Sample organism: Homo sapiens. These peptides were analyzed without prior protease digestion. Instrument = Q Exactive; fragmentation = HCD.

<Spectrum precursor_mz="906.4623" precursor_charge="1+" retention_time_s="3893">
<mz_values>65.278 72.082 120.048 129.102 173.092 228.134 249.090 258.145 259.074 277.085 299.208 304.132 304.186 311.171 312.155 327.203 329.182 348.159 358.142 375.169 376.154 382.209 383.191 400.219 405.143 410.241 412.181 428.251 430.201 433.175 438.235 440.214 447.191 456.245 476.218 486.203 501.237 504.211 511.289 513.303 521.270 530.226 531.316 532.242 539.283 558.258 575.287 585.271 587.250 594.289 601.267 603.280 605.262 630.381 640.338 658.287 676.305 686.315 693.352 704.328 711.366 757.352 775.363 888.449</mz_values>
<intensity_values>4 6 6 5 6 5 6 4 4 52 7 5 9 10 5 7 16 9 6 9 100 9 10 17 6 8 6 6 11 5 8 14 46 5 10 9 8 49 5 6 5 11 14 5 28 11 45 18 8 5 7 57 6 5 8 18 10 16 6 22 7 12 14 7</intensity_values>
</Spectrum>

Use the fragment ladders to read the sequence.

Charge 1+ and m/z 906.4623 put the neutral mass of the precursor at 905.455 Da.

Stepping through the y ions from the C-terminus, beginning from water plus a proton (19.018):
y ion 304.186: +285.168 = residues left unassigned
y ion 531.316: +227.130 = maybe A + R, or L/I + N, or Q + V; order not shown
y ion 630.381: +99.065 = V
Step from the last y ion to MH+: 276.08 = maybe E + M(+15.99); order not shown

Take a proton (1.007) as the start and read the b series from the N-terminus:
b2 277.085: +276.078 = maybe E + M(+15.99); order not shown
b3 376.154: +99.069 = V
b4 447.191: +71.037 = A
b5 504.211: +57.020 = G
b6 603.280: +99.069 = V
b7 704.328: +101.048 = T
b8 775.363: +71.035 = A
From the last b ion up to MH+ less water: 113.09 = L/I

So far the sequence reads {276.078}VAGVTAL, with masses in place of the unread parts. Each L may be isoleucine.

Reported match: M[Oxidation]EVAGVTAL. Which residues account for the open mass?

M[Oxidation]E weighs 276.078, for the gap of 276.078.
Whole peptide: calculated 905.453 Da, measured 905.455.

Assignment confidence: almost certain
Fragment ions:
| m/z | ion |
|---|---|
| 304.186 | y3 |
| 531.316 | y6 |
| 630.381 | y7 |
| 277.085 | b2 |
| 376.154 | b3 |
| 447.191 | b4 |
| 504.211 | b5 |
| 603.280 | b6 |
| 704.328 | b7 |
| 775.363 | b8 |
| 513.303 | y6-H2O |
| 312.155 | b3-CH4SO |
| 383.191 | b4-CH4SO |
| 440.214 | b5-CH4SO |
| 486.203 | b5-H2O |
| 539.283 | b6-CH4SO |
| 585.271 | b6-H2O |
| 686.315 | b7-H2O |
| 711.366 | b8-CH4SO |
| 757.352 | b8-H2O |
| 120.048 | a1 |
| 249.090 | a2 |
| 348.159 | a3 |
| 476.218 | a5 |
| 575.287 | a6 |
| 888.449 | parent-H2O |
| 173.092 | TA internal |
| 228.134 | VAG internal |
| 258.145 | GVT internal |
| 327.203 | VAGV internal |
| 329.182 | AGVT internal |
| 72.082 | immonium V |